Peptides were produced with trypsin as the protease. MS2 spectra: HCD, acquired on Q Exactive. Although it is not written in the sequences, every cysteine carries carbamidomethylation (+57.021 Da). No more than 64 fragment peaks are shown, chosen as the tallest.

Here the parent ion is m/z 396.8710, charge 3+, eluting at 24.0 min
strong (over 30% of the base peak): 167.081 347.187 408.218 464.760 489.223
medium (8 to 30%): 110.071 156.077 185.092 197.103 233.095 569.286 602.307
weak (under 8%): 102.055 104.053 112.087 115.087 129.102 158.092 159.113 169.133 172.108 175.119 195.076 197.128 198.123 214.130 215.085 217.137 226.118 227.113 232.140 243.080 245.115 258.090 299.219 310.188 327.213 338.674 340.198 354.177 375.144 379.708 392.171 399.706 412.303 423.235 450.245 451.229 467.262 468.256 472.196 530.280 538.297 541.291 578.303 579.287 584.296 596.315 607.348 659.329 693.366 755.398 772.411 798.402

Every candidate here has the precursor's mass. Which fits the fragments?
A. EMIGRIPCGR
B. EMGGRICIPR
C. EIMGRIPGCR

A, namely EMIGRIPCGR.

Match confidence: high
Assignments: y7 2+ = 408.22, y8 2+ = 464.76, y4 = 489.22, y5 = 602.31, b5-H2O = 569.29, a2 = 233.10, y9 2+ = 530.28, y7-NH3 = 798.40, IGR internal = 327.21, y3 = 392.17, y2-H2O = 214.13, y1 = 175.12, y4 2+ = 245.12, y4-NH3 = 472.20, y6 2+ = 379.71, immonium R-NH3 = 112.09, immonium M = 104.05, y1-NH3 = 158.09, a1 = 102.06, b2-H2O = 243.08, y2 = 232.14, PC internal = 258.09, y3-NH3 = 375.14, y7-NH3 2+ = 399.71